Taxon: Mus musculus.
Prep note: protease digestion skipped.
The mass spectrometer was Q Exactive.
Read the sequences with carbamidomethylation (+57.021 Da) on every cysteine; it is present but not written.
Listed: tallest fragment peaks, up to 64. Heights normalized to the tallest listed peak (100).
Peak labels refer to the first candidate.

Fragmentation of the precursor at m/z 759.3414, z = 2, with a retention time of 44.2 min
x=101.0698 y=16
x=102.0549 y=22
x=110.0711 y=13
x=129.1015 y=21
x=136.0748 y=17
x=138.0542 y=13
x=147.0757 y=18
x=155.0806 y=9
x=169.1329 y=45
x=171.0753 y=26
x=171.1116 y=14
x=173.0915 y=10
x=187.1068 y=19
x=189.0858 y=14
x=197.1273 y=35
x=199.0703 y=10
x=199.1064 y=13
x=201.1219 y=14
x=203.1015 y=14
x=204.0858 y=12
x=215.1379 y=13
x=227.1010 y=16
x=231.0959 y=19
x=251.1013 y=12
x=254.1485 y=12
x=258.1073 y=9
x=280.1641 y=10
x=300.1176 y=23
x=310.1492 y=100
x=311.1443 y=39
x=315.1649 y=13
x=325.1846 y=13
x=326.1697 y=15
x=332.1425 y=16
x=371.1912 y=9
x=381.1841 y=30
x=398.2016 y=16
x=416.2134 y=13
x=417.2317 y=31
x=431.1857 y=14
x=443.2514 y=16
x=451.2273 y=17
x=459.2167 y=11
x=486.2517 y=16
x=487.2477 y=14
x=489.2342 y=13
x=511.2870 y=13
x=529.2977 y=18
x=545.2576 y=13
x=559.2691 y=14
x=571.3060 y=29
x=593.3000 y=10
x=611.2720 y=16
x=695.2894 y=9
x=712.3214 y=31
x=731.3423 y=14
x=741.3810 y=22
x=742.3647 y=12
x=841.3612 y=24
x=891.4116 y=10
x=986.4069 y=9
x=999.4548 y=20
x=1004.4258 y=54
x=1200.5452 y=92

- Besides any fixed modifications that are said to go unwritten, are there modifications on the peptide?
  No reportable modification.

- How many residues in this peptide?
  14 residues.

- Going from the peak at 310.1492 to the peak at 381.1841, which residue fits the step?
  A residue mass of 71.0371, that of alanine (A), matches the observed gap of 71.0349.

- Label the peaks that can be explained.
  310.15 (y3), 381.18 (y4), 611.27 (y6), 712.32 (y7), 841.36 (y8), 1004.43 (y9), 1200.55 (y11), 189.09 (b2), 986.41 (y9-18), 171.08 (b2-18), 300.12 (b3-18), 326.17 (int EPV), 332.14 (int ETT), 489.23 (int EPVY), 102.05 (imm E), 110.07 (imm H), 136.07 (imm Y)

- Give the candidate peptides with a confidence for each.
  1. TSEPVYETTEAPGH	99%

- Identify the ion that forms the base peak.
  Ion y3 is the peak at m/z 310.1492: the last 3 residues (PGH), charge 1+.